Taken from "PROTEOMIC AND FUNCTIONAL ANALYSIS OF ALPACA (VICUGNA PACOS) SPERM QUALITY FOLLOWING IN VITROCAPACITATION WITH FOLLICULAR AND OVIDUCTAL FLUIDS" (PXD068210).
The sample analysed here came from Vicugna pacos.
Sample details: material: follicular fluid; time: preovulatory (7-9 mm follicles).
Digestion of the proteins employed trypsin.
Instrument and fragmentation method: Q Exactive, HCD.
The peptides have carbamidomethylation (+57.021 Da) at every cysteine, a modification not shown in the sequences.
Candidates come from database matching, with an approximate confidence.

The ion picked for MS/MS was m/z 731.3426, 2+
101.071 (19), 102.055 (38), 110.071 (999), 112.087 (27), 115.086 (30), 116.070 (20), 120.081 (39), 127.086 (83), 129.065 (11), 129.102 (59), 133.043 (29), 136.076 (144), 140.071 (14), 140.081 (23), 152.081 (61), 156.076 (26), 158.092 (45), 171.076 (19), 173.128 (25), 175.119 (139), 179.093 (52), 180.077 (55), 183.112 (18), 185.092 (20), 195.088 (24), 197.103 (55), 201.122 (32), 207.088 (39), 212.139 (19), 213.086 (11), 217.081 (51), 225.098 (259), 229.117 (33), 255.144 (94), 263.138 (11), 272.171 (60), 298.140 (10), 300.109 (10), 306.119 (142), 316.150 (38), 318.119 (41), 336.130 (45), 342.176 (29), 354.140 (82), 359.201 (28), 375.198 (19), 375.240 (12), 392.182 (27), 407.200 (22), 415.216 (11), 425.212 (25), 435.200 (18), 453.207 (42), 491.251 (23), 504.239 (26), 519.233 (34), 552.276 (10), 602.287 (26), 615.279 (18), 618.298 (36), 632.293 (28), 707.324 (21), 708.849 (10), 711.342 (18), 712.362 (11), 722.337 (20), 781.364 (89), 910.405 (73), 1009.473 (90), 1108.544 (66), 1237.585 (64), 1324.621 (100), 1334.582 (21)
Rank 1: HSEVVEYVCSPR
Confidence: 99%
PTMs: only the fixed ones | Calculated monoisotopic mass: 1460.6718 Da | Explained intensity: 75% | Protein match: Complement factor H isoform X1 (LOC102543113, A0ABM5C875) | Position in protein: 650-661 | Organism: Vicugna pacos
Matched peaks: 102.055 immonium E, 110.071 immonium H, 112.087 immonium R-NH3, 133.043 immonium C(cam), 136.076 immonium Y, 158.092 y1-NH3, 175.119 y1, 185.092 int. SP, 197.103 a2, 201.122 int. EV-CO, 207.088 b2-H2O, 217.081 int. SE, 225.098 b2, 229.117 int. EV, 255.144 y2-NH3, 263.138 int. YV, 272.171 y2, 298.140 int. SEV-H2O, 316.150 int. SEV, 336.130 b3-H2O, 342.176 y3-NH3, 354.140 b3, 359.201 y3, 392.182 int. VEY, 415.216 int. SEVV, 425.212 a4, 435.200 b4-H2O, 453.207 b4, 491.251 int. VVEY, 519.233 y4, 552.276 b5, 618.298 y5, 722.337 precursor-H2O(2+), 781.364 y6, 910.405 y7, 1009.473 y8, 1108.544 y9, 1237.585 y10, 1324.621 y11